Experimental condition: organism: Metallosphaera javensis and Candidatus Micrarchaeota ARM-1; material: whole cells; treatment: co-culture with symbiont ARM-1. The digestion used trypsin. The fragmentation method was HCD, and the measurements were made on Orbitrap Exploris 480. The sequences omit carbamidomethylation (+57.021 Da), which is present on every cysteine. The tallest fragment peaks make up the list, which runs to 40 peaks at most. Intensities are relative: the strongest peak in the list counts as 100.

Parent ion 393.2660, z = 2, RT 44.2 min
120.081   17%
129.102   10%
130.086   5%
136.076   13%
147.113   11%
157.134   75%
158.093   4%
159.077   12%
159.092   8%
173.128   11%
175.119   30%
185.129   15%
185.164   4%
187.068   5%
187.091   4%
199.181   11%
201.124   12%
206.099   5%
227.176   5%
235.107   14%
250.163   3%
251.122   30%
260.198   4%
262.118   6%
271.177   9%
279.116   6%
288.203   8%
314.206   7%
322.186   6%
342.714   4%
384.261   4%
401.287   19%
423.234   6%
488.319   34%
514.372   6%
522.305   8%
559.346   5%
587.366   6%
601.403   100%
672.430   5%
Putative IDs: {"AISILIR": "very strong"}
Modifications: none | Chemical formula: C36H68N10O9 | Mass error: +0.5 ppm | Explained intensity: 58% | Precursor neutral mass: 784.517 Da
Peak labels:
| m/z | ion |
|---|---|
| 157.134 | a2 |
| 158.093 | y1-17 |
| 173.128 | int. IS-28 |
| 175.119 | y1 |
| 185.129 | b2 |
| 199.181 | int. IL-28 |
| 201.124 | int. IS |
| 227.176 | int. IL |
| 271.177 | y2-17 |
| 288.203 | y2 |
| 314.206 | int. ISI |
| 384.261 | prec-18^2 |
| 401.287 | y3 |
| 514.372 | y4 |
| 601.403 | y5 |